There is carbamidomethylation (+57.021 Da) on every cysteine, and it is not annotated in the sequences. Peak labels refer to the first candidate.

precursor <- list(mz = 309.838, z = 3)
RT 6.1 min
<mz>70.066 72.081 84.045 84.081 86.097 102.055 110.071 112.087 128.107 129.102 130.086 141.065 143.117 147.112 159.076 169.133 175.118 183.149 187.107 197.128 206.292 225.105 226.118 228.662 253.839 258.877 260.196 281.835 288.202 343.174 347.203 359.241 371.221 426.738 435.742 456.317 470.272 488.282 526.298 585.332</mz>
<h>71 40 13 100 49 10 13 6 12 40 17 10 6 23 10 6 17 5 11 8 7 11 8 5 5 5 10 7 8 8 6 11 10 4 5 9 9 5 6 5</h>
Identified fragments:
70.066 imm. P
84.045 imm. E-H2O
86.097 imm. L/I
102.055 imm. E
112.087 imm. R-NH3
159.076 a(2)
175.118 y(1)
288.202 y(2)
343.174 b(3)
359.241 y(3)
371.221 y(6)++
426.738 y(7)-H2O++
435.742 y(7)++
470.272 y(4)-H2O
488.282 y(4)
585.332 y(5)
Putative IDs:
* GQ(+0.98)RPEAIR, 98%
Mods: deamidation on Q2
Formula: C38H66N14O13
Monoisotopic mass: 926.4934 Da
Share of listed intensity explained: 40%
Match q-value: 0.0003
Source protein: EH domain-containing protein 2 (Ehd2, Q8BH64)
Residues the ladder does not order: none

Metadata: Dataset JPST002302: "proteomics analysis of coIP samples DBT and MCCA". The sample was obtained from Mus musculus. Recorded for this sample: genotype: wild type; treatment: IgG control pull-down. Proteins were proteolysed with trypsin. Instrument used: Q Exactive. Fragmentation used: HCD.